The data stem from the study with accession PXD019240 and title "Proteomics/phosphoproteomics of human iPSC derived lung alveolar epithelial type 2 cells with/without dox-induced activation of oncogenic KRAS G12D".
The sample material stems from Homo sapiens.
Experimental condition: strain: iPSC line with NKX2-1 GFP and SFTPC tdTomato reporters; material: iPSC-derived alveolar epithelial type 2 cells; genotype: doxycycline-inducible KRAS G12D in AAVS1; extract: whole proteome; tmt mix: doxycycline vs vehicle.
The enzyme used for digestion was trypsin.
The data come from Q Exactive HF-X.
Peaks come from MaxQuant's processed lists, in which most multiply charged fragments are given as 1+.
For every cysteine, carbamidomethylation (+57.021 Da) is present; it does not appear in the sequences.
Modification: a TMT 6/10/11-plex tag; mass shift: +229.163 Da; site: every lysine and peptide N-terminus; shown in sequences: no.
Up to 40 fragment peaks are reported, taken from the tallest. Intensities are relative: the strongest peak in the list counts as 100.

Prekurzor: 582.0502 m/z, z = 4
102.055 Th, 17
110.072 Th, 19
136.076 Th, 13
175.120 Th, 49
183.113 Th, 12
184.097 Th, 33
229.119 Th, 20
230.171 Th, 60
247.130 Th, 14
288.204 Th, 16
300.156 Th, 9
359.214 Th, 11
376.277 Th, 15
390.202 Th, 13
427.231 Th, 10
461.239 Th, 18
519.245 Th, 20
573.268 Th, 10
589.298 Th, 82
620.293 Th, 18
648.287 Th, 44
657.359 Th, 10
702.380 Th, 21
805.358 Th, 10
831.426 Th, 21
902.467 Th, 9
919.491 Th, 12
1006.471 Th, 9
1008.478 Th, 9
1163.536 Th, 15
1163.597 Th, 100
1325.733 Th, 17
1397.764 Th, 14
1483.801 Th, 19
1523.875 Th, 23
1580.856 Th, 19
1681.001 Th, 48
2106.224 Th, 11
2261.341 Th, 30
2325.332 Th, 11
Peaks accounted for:
| m/z | ion |
|---|---|
| 175.120 | y1 |
| 288.204 | y2 |
| 1325.733 | y13 |
| 1483.801 | y15 |
| 1580.856 | y16 |
| 359.214 | b1 |
| 519.245 | b2 |
| 648.287 | b3 |
| 620.293 | a3 |
| 102.055 | immonium E |
| 230.171 | intact tag |
Ranking: {"ECEPPSAGAAVTARPGQEIR": 0.90}
Mods: only the fixed ones
Formula: C94[13C]4H162N29[15N]O33S
Precursor mass error: -1.2 ppm
Cleavages seen: 8 of 19
Source protein: Endoplasmic reticulum junction formation protein lunapark (LNPK, Q9C0E8)
Species: Homo sapiens
Residues whose order the peaks leave open: S6-A7, G8-E18